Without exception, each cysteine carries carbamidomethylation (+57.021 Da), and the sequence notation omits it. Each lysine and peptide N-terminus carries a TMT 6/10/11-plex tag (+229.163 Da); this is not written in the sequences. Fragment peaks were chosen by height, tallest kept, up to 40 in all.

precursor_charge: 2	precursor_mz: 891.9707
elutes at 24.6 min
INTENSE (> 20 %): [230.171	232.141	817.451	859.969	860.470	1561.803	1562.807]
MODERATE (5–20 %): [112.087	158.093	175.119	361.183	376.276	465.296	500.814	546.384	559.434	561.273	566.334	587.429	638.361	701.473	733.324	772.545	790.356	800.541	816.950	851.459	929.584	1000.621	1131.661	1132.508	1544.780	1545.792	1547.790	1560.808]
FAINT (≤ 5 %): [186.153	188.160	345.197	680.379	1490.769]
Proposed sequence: KNVEAMSGM[Oxidation]EGR
How sure: confident
Runners-up: -
Formula: C67[13C]8H129N19[15N]2O24S2
Calculated mass: 1781.9170 Da
Error: +5.5 ppm
Intensity explained: 65%
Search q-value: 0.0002
Protein: Troponin I, slow skeletal muscle (Tnni1, Q9WUZ5)
Location: 163-174
Taxon: Mus musculus
What each peak is: 112.087: R-NH3 immonium; 158.093: y1-NH3; 175.119: y1; 230.171: cleaved tag; 232.141: y2; 361.183: y3; 559.434: a1; 566.334: b6^2+; 587.429: b1; 638.361: b8^2+; 701.473: b2; 772.545: a3; 790.356: y8-CH4SO; 800.541: b3; 859.969: p-CH4SO^2+; 860.470: p-CH4SO^2+ M+1; 929.584: b4; 1000.621: b5; 1131.661: b6; 1132.508: y11-CH4SO

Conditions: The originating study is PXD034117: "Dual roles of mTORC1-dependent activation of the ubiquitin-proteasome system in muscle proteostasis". Origin (species): Mus musculus. Digestion was done with trypsin. Instrument: Q Exactive HF.